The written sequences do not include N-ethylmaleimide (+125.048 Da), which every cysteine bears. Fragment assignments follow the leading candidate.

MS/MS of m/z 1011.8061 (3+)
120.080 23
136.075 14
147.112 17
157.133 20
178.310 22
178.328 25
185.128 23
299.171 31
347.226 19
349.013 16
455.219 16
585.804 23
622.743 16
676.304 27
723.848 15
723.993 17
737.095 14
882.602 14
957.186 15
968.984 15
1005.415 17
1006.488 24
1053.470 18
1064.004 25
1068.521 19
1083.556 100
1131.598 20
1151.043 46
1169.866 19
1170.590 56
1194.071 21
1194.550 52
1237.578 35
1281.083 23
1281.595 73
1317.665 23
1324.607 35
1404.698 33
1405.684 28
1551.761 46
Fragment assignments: 147.112 -> y1 +K | 347.226 -> y3 +TV | 1083.556 -> y10 | 1170.590 -> y11 +S | 585.804 -> y11²⁺ | 1317.665 -> y12 +F | 1404.698 -> y13 +S | 1551.761 -> y14 +F | 1194.071 -> y23²⁺ | 1237.578 -> y24²⁺ +S | 1281.083 -> y25²⁺ +S | 1324.607 -> y26²⁺ +S | 185.128 -> b2 +LA | 299.171 -> b3 +N | 455.219 -> b5-H2O | 1005.415 -> b11-H2O | 157.133 -> a2 | 120.080 -> imm F
ID: LANSSSSSSSDSTSAIFSFSPSNGPFHTVK (0.90)
Mods: none
Elemental formula: C130H197N35O49
Calculated monoisotopic mass: 3032.3999 Da
Precursor error: -1.1 ppm
Source protein: VMP4 protein (FGENESH: predicted gene_5.35, A0A0K3CA49)
Residues: 81-110
Species: Rhodotorula toruloides
Observed mass: 3032.396 Da
Order taken from the database: L1-A2, S8-I16, P21-H27, T28-V29

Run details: The study covers Yarrowia lipolytica and Rhodotorula toruloides. Sample details: strain: IFO0880; material: cells; method: label-free data-dependent acquisition, Orbitrap Fusion Lumos. Protease: trypsin. Frag. method: HCD.